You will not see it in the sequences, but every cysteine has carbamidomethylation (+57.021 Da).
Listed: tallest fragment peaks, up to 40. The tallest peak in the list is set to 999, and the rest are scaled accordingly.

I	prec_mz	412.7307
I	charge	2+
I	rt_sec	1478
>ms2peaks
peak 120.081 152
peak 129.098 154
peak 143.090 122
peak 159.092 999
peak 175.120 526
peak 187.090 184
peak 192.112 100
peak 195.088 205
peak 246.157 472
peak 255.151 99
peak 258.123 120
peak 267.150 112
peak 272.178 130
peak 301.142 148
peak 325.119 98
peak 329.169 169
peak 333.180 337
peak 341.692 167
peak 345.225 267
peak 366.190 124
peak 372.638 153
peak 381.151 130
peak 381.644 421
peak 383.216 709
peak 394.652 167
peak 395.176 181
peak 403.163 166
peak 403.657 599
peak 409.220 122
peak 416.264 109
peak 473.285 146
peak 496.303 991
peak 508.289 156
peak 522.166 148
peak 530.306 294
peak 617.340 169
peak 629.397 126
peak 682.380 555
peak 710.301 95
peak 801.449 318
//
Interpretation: AAWLHAR (confident)
PTMs: none | Molecular formula: C38H57N13O8 | Calculated mass: 823.4453 Da | Mass error: +1.9 ppm | Backbone bonds with an ion: 5 of 6 | Protein match: beta-N-acetylhexosaminidase (BruAb1_0891, Q57DM8) | Protein's organism: Brucella abortus
Labelled peaks: 159.092 [immonium W] | 175.120 [y1] | 246.157 [y2] | 258.123 [internal AW] | 333.180 [y5-NH3(2+)] | 341.692 [y5(2+)] | 366.190 [y3-NH3] | 383.216 [y3] | 496.303 [y4] | 682.380 [y5]

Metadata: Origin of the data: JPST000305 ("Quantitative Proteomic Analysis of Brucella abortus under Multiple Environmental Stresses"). This sample is of Brucella abortus origin. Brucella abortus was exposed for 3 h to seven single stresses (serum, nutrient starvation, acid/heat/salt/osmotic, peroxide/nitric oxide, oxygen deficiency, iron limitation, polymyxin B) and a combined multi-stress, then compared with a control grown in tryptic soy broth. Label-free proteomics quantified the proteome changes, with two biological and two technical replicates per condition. Experimental condition: strain: 104-M; material: cells. Enzymatic digestion was performed using trypsin. Mass spectrometer: Q Exactive.